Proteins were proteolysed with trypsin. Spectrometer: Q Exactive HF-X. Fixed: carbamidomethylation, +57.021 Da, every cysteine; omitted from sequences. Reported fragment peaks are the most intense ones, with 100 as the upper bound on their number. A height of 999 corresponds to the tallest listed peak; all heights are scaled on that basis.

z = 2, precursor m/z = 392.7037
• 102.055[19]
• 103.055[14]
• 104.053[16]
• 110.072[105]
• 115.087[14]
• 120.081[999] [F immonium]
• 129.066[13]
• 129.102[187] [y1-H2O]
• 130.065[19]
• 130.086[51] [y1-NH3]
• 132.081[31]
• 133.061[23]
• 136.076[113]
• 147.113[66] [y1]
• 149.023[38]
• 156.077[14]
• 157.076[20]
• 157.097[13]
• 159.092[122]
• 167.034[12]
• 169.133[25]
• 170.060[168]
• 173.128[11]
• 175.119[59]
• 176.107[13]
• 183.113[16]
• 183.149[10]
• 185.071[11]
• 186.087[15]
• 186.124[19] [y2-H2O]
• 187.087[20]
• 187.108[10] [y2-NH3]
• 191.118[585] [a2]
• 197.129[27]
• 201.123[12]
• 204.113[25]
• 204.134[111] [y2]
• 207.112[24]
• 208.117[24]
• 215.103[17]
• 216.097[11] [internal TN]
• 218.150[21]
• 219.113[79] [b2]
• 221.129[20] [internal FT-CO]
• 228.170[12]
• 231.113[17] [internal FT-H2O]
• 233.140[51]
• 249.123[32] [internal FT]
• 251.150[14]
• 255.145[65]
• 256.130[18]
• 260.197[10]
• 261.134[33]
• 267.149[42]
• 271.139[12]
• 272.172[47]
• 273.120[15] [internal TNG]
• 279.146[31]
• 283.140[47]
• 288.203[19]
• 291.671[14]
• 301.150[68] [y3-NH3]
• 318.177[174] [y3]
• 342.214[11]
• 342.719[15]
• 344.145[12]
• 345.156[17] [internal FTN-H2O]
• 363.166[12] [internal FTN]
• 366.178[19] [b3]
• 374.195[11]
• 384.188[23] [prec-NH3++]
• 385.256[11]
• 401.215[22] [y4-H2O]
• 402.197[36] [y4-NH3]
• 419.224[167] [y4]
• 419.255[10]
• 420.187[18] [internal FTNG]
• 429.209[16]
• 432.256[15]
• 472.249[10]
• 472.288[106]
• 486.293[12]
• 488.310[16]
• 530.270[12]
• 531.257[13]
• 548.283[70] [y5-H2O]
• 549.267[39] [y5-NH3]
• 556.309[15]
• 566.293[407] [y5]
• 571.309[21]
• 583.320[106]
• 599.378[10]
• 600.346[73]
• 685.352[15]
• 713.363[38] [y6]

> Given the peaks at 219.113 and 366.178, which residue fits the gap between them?
The observed gap, 147.065, agrees with the residue mass of phenylalanine (F), 147.068.

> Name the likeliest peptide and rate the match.
- AFFTNGK	99%

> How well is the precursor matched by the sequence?
Against the calculated m/z of 392.7030, the error is +1.7 ppm.

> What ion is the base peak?
The annotation at m/z 120.081 is F immonium, which stands for the immonium ion of phenylalanine.

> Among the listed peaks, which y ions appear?
y1, y2, y3, y4, y5 and y6.